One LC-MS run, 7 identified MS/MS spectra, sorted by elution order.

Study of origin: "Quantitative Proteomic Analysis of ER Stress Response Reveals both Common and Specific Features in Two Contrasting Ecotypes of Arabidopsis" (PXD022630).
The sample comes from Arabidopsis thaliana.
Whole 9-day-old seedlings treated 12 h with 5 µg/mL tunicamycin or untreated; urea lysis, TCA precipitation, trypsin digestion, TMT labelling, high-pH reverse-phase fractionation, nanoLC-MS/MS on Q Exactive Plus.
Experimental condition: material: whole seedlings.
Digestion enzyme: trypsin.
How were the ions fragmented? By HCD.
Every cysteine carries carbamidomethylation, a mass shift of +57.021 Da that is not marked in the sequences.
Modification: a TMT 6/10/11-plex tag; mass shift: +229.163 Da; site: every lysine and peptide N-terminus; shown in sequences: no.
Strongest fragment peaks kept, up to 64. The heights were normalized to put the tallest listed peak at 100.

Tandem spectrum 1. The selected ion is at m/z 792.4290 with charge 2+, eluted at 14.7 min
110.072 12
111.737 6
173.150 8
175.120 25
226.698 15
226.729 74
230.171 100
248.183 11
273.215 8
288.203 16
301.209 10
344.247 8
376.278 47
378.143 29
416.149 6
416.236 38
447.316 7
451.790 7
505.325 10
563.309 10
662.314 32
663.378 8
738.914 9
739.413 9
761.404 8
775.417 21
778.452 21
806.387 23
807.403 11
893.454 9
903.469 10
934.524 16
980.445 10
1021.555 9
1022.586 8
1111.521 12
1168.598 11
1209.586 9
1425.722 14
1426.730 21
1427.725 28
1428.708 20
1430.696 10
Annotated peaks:
376.278,y1
505.325,y2
778.452,y5
1021.555,y7
1168.598,y8
301.209,b1
416.236,b2
563.309,b3
806.387,b5
893.454,b6
980.445,b7
761.404,y5-NH3
273.215,a1
230.171,tag ion
807.403,b5 13C
Top candidate: ADFQN[Deamidated]SSVEK
Estimated probability: 0.95
Bonds covered: 8 of 9
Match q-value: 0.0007
Order not shown by the fragments: Q4-N5

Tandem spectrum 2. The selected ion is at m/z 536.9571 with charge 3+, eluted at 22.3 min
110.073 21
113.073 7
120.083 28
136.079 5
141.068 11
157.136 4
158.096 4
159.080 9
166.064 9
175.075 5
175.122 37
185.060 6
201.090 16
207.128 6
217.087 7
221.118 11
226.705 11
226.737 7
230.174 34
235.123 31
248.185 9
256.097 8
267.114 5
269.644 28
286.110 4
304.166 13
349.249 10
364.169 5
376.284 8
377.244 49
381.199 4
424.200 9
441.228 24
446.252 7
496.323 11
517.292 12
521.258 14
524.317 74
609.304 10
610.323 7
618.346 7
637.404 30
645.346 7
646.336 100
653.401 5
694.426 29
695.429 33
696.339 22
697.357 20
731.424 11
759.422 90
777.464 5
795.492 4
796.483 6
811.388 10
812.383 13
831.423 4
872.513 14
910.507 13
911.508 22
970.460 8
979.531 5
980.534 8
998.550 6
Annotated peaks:
175.122,y1
304.166,y2
441.228,y3
221.118,y3++
269.644,y4++
811.388,y7
377.244,b1
524.317,b2
637.404,b3
694.426,b4
910.507,b6
158.096,y1-NH3
424.200,y3-NH3
521.258,y4-NH3
777.464,b5-H2O
979.531,b7-H2O
349.249,a1
496.323,a2
141.068,internal GT-H2O
159.080,internal GT
207.128,internal PH-CO
217.087,internal TD
235.123,internal PH
267.114,internal HE
364.169,internal PHE
110.073,Imm-H
120.083,Imm-F
230.174,tag ion
695.429,b4 13C
812.383,y7 13C
911.508,b6 13C
980.534,b7-H2O 13C
Top candidate: FFLGTDSAPHER picked at isotope +3
Estimated probability: 0.99
Bonds covered: 10 of 11
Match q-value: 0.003
Order not shown by the fragments: S7-A8

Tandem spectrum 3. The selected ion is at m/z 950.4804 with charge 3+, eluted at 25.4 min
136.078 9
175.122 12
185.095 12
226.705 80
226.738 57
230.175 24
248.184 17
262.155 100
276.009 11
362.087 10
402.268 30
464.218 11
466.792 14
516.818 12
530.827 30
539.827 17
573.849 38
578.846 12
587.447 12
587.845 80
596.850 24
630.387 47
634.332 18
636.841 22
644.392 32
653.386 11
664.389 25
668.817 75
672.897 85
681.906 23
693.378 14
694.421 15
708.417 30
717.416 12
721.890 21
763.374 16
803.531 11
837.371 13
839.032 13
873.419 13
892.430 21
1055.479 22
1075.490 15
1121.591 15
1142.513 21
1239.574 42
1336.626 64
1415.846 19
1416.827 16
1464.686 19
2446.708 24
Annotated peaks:
175.122,y1
262.155,y2
464.218,y4
634.332,y6
763.374,y7
892.430,y8
1055.479,y9
1142.513,y10
1239.574,y11
1336.626,y12
668.817,y12++
1464.686,y14
587.447,b1
636.841,b6++
693.378,b7++
721.890,b8++
803.531,b3-H3PO4
402.268,b3-H3PO4++
466.792,b4-H3PO4++
530.827,b5-H3PO4++
587.845,b6-H3PO4++
644.392,b7-H3PO4++
672.897,b8-H3PO4++
1415.846,b9-H3PO4
708.417,b9-H3PO4++
185.095,internal PS
136.078,Imm-Y
230.175,tag ion
1416.827,b9-H3PO4 13C
Top candidate: KFS[Phospho]EQNIGAPPSYEEAVSDSR
Estimated probability: 0.98
Bonds covered: 14 of 20
Order not shown by the fragments: F2-N6, A16-V17, S18-D19

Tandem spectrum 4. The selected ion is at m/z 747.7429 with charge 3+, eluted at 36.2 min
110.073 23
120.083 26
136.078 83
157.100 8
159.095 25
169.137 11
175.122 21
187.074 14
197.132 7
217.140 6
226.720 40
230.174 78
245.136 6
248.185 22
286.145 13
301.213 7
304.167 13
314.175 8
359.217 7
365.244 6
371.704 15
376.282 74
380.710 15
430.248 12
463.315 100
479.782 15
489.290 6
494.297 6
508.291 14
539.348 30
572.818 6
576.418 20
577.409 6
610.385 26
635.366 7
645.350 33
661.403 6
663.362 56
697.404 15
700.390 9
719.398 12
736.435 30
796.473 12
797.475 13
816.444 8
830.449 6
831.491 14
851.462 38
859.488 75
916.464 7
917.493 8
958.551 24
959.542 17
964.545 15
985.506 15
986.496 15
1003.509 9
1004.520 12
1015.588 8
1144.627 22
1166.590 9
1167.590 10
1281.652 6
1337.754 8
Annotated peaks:
376.282,y1
463.315,y2
736.435,y4
851.462,y5
964.545,y6
1281.652,y9
301.213,b1
489.290,b3
663.362,b5
859.488,b7
958.551,b8
1015.588,b9
1144.627,b10
719.398,y4-NH3
917.493,y15-H2O++
645.350,b5-H2O
635.366,a5
831.491,a7
286.145,internal VGE
230.174,tag ion
959.542,b8 13C
Top candidate: ASTSSPVVGEMLDCISK picked at isotope +2
Estimated probability: 0.99
Bonds covered: 12 of 16
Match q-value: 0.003
Order not shown by the fragments: S2-T3, P6-V7, C14-I15

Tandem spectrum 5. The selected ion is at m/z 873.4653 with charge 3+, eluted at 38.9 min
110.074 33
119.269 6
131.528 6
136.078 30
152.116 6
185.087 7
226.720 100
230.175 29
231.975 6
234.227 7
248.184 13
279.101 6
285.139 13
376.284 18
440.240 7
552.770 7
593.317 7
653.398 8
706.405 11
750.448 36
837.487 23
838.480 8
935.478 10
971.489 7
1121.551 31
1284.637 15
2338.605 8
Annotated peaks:
376.284,y1
653.398,y3
750.448,y4
837.487,y5
593.317,b3
706.405,b4
935.478,b6
1121.551,b8
1284.637,b9
279.101,internal DY
285.139,internal FH
110.074,Imm-H
136.078,Imm-Y
230.175,tag ion
838.480,y5 13C
Top candidate: EFSINDADYIVFHSPYNK picked at isotope +1
Estimated probability: 0.99
Bonds covered: 9 of 17
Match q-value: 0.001
Order not shown by the fragments: E1-S3, N5-D6, A7-D8, I10-H13, Y16-N17

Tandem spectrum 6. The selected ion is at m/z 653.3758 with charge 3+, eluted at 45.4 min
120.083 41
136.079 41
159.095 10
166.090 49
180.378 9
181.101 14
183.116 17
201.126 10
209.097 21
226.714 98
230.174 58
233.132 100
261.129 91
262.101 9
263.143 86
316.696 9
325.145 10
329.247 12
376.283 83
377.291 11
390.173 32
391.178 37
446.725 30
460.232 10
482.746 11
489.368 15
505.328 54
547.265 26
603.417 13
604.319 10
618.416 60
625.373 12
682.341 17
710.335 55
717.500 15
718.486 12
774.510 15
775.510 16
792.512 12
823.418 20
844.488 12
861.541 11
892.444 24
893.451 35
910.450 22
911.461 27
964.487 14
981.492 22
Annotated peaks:
376.283,y1
505.328,y2
618.416,y3
774.510,y5
861.541,y6
460.232,b2
547.265,b3
710.335,b4
823.418,b5
910.450,b6
981.492,b7
892.444,b6-H2O
682.341,a4
136.079,Imm-Y
230.174,tag ion
377.291,y1 13C
775.510,y5 13C
893.451,b6-H2O 13C
911.461,b6 13C
Top candidate: DDSYLSALSGVLEK picked at isotope +3
Estimated probability: 0.99
Bonds covered: 11 of 13
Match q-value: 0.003
Order not shown by the fragments: D1-D2, G10-V11

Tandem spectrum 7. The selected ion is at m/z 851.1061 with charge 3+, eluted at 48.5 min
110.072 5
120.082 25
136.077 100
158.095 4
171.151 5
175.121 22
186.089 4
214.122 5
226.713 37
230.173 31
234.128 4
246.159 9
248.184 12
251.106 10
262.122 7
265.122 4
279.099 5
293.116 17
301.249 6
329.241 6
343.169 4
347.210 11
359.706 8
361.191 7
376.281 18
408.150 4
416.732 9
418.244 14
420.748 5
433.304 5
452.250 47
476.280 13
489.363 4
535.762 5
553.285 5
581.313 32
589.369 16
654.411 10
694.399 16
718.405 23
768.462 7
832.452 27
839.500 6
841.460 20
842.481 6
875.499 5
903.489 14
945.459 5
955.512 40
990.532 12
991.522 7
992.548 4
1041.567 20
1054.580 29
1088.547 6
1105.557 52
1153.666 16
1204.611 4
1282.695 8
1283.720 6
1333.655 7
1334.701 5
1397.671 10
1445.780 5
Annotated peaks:
175.121,y1
246.159,y2
347.210,y3
418.244,y4
581.313,y5
694.399,y6
841.460,y7
955.512,y8
1054.580,y9
1153.666,y10
1282.695,y11
1445.780,y12
329.241,b1
476.280,b2
589.369,b3
718.405,b4
832.452,b5
903.489,b6
990.532,b7
1105.557,b8
1397.671,b10
158.095,y1-NH3
654.411,b4-CH4SO
768.462,b5-CH4SO
839.500,b6-CH4SO
1041.567,b8-CH4SO
1088.547,b8-NH3
1204.611,b9-CH4SO
1333.655,b10-CH4SO
301.249,a1
875.499,a6
186.089,internal NA
214.122,internal VN
234.128,internal NF-CO
251.106,internal DY-CO
262.122,internal NF
265.122,internal YE-CO
279.099,internal DY
293.116,internal YE
361.191,internal VNF
408.150,internal DYE
120.082,Imm-F
136.077,Imm-Y
230.173,tag ion
991.522,b7 13C
1283.720,y11 13C
Top candidate: VM[Oxidation]LENASDYEVVNFLYATAR picked at isotope +1
Estimated probability: 0.99
Bonds covered: 19 of 19
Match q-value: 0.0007
Order not shown by the fragments: none